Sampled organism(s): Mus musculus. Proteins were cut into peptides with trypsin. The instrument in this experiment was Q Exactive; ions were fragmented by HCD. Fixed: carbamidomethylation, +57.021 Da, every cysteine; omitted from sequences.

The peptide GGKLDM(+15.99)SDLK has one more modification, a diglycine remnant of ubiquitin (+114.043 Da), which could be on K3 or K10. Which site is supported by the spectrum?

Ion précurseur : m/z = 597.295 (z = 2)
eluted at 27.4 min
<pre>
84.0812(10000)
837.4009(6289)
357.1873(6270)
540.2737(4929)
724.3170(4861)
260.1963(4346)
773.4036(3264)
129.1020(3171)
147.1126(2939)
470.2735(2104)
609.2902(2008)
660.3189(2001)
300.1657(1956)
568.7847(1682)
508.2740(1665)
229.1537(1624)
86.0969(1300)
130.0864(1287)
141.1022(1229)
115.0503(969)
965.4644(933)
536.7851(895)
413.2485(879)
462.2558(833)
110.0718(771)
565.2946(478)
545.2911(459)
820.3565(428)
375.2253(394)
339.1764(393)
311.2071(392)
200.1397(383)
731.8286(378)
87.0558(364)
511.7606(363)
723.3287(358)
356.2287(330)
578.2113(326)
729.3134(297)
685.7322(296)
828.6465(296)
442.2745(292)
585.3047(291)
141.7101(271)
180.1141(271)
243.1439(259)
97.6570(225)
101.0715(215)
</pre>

Supporting ion data: b3+ at 357.1873, y6+ at 724.3170 and y7+ at 837.4009. Fit: K3, not K10. So it is K3: GGK(+114.04)LDM(+15.99)SDLK.

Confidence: confident, 99%
Annotation: 84.0812 is K-NH3 immonium | 86.0969 is L/I immonium | 87.0558 is a2+ | 115.0503 is b2+ | 129.1020 is y1-H2O+ | 130.0864 is y1-NH3+ | 147.1126 is y1+ | 260.1963 is y2+ | 300.1657 is internal GK(+114.04) | 339.1764 is b3-H2O+ | 356.2287 is internal K(+114.04)L | 357.1873 is b3+ | 375.2253 is y3+ | 413.2485 is internal GK(+114.04)L | 442.2745 is a4+ | 462.2558 is y4+ | 470.2735 is b4+ | 508.2740 is y8-CH4SO++ | 536.7851 is y9-CH4SO++ | 540.2737 is y8++ | 545.2911 is y5-CH4SO+ | 565.2946 is prec-CH4SO++ | 568.7847 is y9++ | 585.3047 is b5+ | 609.2902 is y5+ | 660.3189 is y6-CH4SO+ | 724.3170 is y6+ | 773.4036 is y7-CH4SO+ | 837.4009 is y7+